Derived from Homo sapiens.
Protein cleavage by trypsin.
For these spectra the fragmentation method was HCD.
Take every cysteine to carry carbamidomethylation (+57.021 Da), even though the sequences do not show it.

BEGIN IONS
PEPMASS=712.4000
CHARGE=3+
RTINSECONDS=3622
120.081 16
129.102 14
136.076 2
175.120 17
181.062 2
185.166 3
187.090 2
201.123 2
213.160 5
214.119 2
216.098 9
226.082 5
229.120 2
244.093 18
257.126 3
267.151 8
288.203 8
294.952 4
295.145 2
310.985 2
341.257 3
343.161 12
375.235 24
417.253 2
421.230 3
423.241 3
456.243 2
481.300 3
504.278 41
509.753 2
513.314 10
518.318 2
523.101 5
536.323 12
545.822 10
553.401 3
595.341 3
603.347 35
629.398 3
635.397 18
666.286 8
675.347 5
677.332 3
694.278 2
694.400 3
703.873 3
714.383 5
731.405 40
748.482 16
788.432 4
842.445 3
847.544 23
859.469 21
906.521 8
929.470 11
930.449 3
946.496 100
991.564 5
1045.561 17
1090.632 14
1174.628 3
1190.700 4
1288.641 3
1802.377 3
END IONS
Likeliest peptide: FFKLVLVNEVSQQVESLR, 99%
Modifications: none
Theoretical neutral mass: 2134.1786 Da
Explained intensity: 83%
Cleavages seen: 16 of 17
Protein match: Small RNA 2'-O-methyltransferase (HENMT1, Q5T8I9)
Position in protein: 266-283
Organism: Homo sapiens
Neutral mass: 2134.178 Da
Stretches of unproven order: none
Labelled peaks: 120.08 [Imm-F] | 175.12 [y1+] | 185.17 [int. LV-CO] | 201.12 [int. SL] | 213.16 [int. LV] | 214.12 [int. VN] | 216.10 [int. SQ] | 226.08 [int. NE-H2O] | 229.12 [int. EV] | 244.09 [int. NE] | 257.13 [int. QQ] | 267.15 [a2+] | 288.20 [y2+] | 295.15 [b2+] | 341.26 [int. KLV] | 343.16 [int. VNE] | 375.24 [y3+] | 421.23 [y7-H2O++] | 423.24 [b3+] | 456.24 [int. LVNE] | 481.30 [b8++] | 504.28 [y4+] | 518.32 [b4-H2O+] | 536.32 [b4+] | 545.82 [b9++] | 603.35 [y5+] | 635.40 [b5+] | 714.38 [y6-NH3+] | 731.41 [y6+] | 748.48 [b6+] | 842.45 [y7-NH3+] | 847.54 [b7+] | 859.47 [y7+] | 929.47 [y8-NH3+] | 946.50 [y8+] | 1045.56 [y9+] | 1090.63 [b9+] | 1288.64 [y11+]